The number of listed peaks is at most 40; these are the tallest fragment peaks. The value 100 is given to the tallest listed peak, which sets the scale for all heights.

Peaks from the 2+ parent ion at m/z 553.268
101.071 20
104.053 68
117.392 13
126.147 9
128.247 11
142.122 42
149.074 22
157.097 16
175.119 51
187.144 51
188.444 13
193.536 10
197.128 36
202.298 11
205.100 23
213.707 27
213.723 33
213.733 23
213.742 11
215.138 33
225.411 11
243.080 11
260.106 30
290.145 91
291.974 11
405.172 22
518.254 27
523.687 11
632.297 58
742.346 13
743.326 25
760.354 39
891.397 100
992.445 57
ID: ITMQNLN[+0.9840]DR
Estimated confidence: 0.50
Next best: LTMQNLN[+0.9840]DR (0.50)
Neutral mass: 1104.521 Da
Marked peaks (best match): imm(Q) 101.071, imm(M) 104.053, y1 175.119, a2 187.144, b2-18 197.128, b2 215.138, internal MQ 260.106, y2 290.145, y3 405.172, y4 518.254, y5 632.297, y6-18 742.346, y6-17 743.326, y6 760.354, y7 891.397, y8 992.445

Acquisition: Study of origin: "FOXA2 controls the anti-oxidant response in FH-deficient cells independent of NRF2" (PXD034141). The specimen is from Mus musculus. The sample: strain: Fh1-/- clone 1 cell line; material: cells; genotype: Fh1 knockout; time: 48 hours culture; extract: RIME immunoprecipitation, on-bead tryptic digest. Digestion protease: trypsin. Fragmentation was carried out by HCD, with Q Exactive HF as the instrument.